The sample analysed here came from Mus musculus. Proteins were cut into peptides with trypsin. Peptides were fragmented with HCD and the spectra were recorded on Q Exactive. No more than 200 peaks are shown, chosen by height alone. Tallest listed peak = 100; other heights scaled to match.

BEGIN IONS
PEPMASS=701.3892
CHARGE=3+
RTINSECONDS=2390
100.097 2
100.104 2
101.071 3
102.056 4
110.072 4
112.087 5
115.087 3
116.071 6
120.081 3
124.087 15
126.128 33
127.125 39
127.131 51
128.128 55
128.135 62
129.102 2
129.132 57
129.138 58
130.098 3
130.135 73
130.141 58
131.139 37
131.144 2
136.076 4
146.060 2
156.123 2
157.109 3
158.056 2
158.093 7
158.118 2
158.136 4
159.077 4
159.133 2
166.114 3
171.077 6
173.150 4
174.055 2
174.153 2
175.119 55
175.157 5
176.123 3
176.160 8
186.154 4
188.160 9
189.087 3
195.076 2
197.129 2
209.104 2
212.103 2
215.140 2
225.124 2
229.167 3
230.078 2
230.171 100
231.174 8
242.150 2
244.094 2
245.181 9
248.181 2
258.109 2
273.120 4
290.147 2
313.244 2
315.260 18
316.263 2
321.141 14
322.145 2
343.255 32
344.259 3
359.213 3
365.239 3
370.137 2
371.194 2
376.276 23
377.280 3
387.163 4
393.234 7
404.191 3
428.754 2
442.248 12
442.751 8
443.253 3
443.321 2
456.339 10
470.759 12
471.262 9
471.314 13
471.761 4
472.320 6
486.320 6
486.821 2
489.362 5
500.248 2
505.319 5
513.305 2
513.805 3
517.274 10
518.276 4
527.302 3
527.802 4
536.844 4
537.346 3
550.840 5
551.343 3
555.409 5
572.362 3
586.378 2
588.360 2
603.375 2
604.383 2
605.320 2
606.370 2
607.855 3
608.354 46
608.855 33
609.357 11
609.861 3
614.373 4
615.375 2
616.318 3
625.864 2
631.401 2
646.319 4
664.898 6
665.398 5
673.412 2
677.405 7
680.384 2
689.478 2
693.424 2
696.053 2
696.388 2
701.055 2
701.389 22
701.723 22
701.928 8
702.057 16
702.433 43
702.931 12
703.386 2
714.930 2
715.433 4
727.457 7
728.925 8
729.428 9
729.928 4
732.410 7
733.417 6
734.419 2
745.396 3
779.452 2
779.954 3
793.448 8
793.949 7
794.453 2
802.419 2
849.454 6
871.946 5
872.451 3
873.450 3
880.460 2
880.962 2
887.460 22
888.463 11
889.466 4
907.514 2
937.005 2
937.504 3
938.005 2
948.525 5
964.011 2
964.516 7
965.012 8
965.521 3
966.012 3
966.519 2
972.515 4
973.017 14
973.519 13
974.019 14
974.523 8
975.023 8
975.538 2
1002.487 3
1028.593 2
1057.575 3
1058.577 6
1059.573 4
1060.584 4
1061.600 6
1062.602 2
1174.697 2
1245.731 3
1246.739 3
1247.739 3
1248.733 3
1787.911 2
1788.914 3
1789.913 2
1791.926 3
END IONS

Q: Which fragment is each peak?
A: 175.119: y1 +R, 290.147: y2 +D, 404.191: y3 +N, 517.274: y4 +L, 646.319: y5 +E, 887.460: y7 +LQ, 1002.487: y8 +D, 880.460: y12^2, 343.255: b1 +[TMT6plex]-L, 471.314: b2 +Q, 614.373: b3 +E[Methyl], 486.320: b4^2 +K[TMT6plex], 550.840: b5^2 +E, 608.354: b6^2 +D, 664.898: b7^2 +L, 728.925: b8^2 +Q, 793.448: b9^2 +E, 964.516: b12^2 +LND, 157.109: y1-H2O, 158.093: y1-NH3, 273.120: y2-NH3, 387.163: y3-NH3, 500.248: y4-NH3, 871.946: y12-NH3^2, 315.260: a1, 443.321: a2, 586.378: a3, 701.389: parent^3, 371.194: internal-LQE, 745.396: internal-E[Methyl]K[TMT6plex]ED, 101.071: imm(Q), 102.056: imm(E), 112.087: imm(R-NH3), 230.171: tag ion, 126.128: reporter, 127.125: reporter, 127.131: reporter, 128.128: reporter, 128.135: reporter, 129.132: reporter, 129.138: reporter, 130.135: reporter, 130.141: reporter, 131.139: reporter, 131.144: reporter, 176.123: y1 iso1, 231.174: tag ion iso1, 316.263: a1 iso1, 344.259: b1 iso1, 472.320: b2 iso1, 486.821: b4^2 iso1, 518.276: y4 iso1, 551.343: b5^2 iso1, 608.855: b6^2 iso1, 609.357: b6^2 iso2, 609.861: b6^2 iso3, 615.375: b3 iso1, 665.398: b7^2 iso1, 701.723: parent^3 iso1, 702.057: parent^3 iso2, 729.428: b8^2 iso1, 729.928: b8^2 iso2, 793.949: b9^2 iso1, 794.453: b9^2 iso2, 872.451: y12-NH3^2 iso1, 880.962: y12^2 iso1, 888.463: y7 iso1, 889.466: y7 iso2, 965.012: b12^2 iso1, 965.521: b12^2 iso2

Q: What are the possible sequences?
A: [TMT6plex]-LQE[Methyl]K[TMT6plex]EDLQELNDR - 0.90

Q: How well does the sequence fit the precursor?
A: The calculated m/z is 701.3880, so the error is +1.7 ppm.